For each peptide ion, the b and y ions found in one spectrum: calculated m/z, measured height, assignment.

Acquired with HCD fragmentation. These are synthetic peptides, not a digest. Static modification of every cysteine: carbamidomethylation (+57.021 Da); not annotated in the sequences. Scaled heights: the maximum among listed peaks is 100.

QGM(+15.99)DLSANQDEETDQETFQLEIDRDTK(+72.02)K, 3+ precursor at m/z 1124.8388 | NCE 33
333.123 35 b3
347.229 34 y2
448.277 49 y3
719.405 85 y5
834.432 57 y6
911.963 45 y14++
947.516 100 y7
1076.558 81 y8
1149.043 54 y18++
1189.642 55 y9
1363.125 41 y22++
1464.769 52 y11

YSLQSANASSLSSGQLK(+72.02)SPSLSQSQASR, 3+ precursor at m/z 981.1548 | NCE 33
175.119 14 y1
251.103 4 b2
262.151 6 y2
333.188 7 y3
364.187 2 b3
461.247 5 y4
492.245 4 b4
530.773 17 y10++
548.279 12 y5
574.289 6 y11++
579.277 3 b5
650.314 4 b6
676.337 8 y6
763.369 37 y7
764.357 13 b7
835.394 6 b8
876.453 12 y8
922.427 3 b9
963.485 16 y9
1060.538 100 y10
1122.543 2 b11
1147.570 94 y11
1347.686 36 y12
1460.770 7 y13
1481.687 5 b15
1594.771 4 b16

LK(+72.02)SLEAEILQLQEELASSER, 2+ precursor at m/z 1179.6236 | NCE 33
175.119 51 y1
314.207 69 b2
401.239 64 b3
549.263 33 y5
791.389 37 y7
920.432 31 y8
956.530 25 b8
1048.491 50 y9
1161.575 65 y10
1289.633 54 y11
1402.717 100 y12
1515.801 39 y13
1644.844 28 y14
1715.881 41 y15

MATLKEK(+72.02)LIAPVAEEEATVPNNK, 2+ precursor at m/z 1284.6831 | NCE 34
147.113 1 y1
261.156 12 y2
375.199 5 y3
472.251 100 y4
571.320 10 y5
672.367 5 y6
743.405 5 y7
872.447 2 y8
1001.490 2 y9
1130.532 2 y10
1201.570 3 y11
1300.638 1 y12
1397.691 24 y13
1468.728 21 y14
1581.812 6 y15
1694.896 3 y16
1895.012 1 y17

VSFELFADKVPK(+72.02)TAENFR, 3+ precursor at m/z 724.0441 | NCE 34
175.119 3 y1
187.108 6 b2
322.187 2 y2
334.176 2 b3
436.230 4 y3
463.219 5 b4
517.767 22 y8++
565.273 4 y4
576.303 2 b5
631.349 1 y10++
636.310 8 y5
723.371 3 b6
724.381 3 y12++
737.358 15 y6
797.915 4 y13++
803.430 3 b14++
854.457 5 y14++
909.435 2 b8
918.978 3 y15++
937.474 9 y7
992.512 3 y16++
1034.526 100 y8
1036.028 3 y17++
1037.530 4 b9
1133.595 13 y9
1136.599 5 b10
1261.690 2 y10
1376.717 4 y11
1447.754 3 y12

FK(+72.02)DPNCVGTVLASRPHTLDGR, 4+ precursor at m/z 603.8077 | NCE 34
175.119 30 y1
232.113 2 b3++
232.140 52 y2
337.661 21 b5++
348.192 9 b2
441.249 2 y12+++
463.219 31 b3
519.776 7 y9++
555.294 24 y10++
561.299 4 y5
572.291 6 b15+++
580.305 4 y16+++
611.836 56 y11++
661.370 21 y12++
674.314 10 b5
711.894 10 y13++
740.405 100 y14++
789.939 17 y15++
795.411 10 y7
976.986 5 b17++

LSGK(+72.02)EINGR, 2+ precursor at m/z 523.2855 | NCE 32
175.119 26 y1
201.123 47 b2
232.140 24 y2
258.145 40 b3
294.155 2 b5++
346.183 60 y3
394.717 7 y6++
423.227 7 y7++
459.267 47 y4
466.743 2 y8++
587.304 5 b5
588.310 100 y5
788.426 6 y6
845.448 46 y7
871.452 1 b8
932.480 24 y8

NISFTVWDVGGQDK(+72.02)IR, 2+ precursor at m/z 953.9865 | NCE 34
175.119 15 y1
228.134 30 b2
288.203 4 y2
315.166 11 b3
462.235 3 b4
472.762 1 y8++
488.319 22 y3
563.282 3 b5
603.346 6 y4
623.315 1 y10++
662.351 3 b6
731.405 3 y5
788.426 12 y6
845.448 59 y7
848.430 1 b7
944.516 52 y8
1059.543 47 y9
1062.526 1 b9
1245.622 100 y10
1344.691 30 y11
1445.738 28 y12
1592.807 7 y13
1679.839 15 y14

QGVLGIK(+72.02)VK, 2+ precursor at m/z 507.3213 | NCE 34
147.113 16 y1
186.087 17 b2
246.181 16 y2
280.194 1 y4++
285.156 22 b3
365.247 4 y6++
446.297 40 y3
559.381 15 y4
616.403 100 y5
729.487 52 y6
828.555 12 y7
867.530 1 b8
885.577 11 y8

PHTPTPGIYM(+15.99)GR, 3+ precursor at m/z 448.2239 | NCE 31
175.119 51 y1
232.140 35 y2
235.119 100 b2
267.637 7 b5++
271.623 13 y4++
336.167 30 b3
344.674 8 b7++
379.176 35 y3
401.216 5 b8++
405.202 42 y7++
534.267 27 b5
542.239 66 y4
655.323 7 y5
688.341 29 b7
712.345 27 y6
801.425 1 b8
809.397 13 y7

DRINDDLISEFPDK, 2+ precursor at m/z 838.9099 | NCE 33
147.113 24 y1
262.140 22 y2
359.193 100 y3
421.704 2 b7++
478.246 3 b8++
499.262 3 b4
506.261 28 y4
614.289 18 b5
635.304 3 y5
703.346 2 y12++
722.336 12 y6
729.316 31 b6
781.396 11 y13++
835.420 3 y7
842.400 23 b7
948.504 6 y8
955.484 20 b8
1042.516 10 b9
1063.531 6 y9
1171.559 69 b10
1318.627 54 b11
1405.685 2 y12
1530.707 11 b13